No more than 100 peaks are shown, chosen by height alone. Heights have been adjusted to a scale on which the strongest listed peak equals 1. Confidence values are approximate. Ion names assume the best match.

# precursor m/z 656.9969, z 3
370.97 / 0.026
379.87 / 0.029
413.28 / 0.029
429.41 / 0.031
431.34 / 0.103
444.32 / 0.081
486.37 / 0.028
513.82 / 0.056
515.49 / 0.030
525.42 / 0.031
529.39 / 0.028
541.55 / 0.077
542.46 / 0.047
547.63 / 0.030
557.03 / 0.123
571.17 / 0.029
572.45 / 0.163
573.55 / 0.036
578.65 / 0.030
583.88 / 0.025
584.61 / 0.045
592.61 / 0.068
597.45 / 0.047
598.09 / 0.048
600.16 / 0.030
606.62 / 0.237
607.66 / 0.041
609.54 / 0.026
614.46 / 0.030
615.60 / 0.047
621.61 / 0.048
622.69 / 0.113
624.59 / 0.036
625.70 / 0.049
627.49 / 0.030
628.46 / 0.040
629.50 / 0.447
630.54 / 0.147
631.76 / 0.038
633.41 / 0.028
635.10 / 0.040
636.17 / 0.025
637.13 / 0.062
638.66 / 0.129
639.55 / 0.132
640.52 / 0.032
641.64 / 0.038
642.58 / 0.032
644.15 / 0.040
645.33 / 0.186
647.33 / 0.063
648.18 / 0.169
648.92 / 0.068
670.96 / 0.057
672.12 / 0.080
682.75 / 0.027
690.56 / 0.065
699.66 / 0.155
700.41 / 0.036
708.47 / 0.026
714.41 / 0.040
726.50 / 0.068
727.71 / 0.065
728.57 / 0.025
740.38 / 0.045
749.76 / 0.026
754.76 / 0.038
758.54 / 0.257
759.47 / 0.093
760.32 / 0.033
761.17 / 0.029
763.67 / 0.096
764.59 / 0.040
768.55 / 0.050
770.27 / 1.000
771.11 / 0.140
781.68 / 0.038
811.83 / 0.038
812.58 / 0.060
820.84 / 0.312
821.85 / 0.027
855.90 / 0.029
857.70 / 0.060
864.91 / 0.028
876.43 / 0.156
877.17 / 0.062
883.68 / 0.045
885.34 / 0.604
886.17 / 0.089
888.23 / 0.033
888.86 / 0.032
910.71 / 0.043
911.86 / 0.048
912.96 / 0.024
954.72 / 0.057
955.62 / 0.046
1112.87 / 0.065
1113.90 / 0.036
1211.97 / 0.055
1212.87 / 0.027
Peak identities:
y15^2	770.27
y17^2	885.34
y7	629.50
y16^2	820.84
y8	758.54
b11^2	606.62
y6	572.45
b13^2	699.66
y7 M+1	630.54
b10^2	557.03
y12^2	622.69
b4	431.34
b15^2	763.67
y8 M+1	759.47
y4	444.32
y13^2	672.12
b7	726.50
y6 M+1	573.55
y5	515.49
b6	627.49
b4-H2O	413.28
b7-H2O	708.47
Likeliest peptide: AEETPVVKEEVEGGAPEAK (0.99)
Monoisotopic mass: 1967.9688 Da
Error: +0.1 ppm
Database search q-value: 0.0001
Species: Selaginella moellendorffii
Precursor neutral mass: 1967.969 Da
Residues whose order the peaks leave open: A1-E2, P5-V6, K8-E10, P16-K19

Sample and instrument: Species: Selaginella moellendorffii. Protein cleavage by trypsin. The spectra were recorded on Orbitrap Fusion Lumos. Fragment m/z values are accurate only to about 0.5.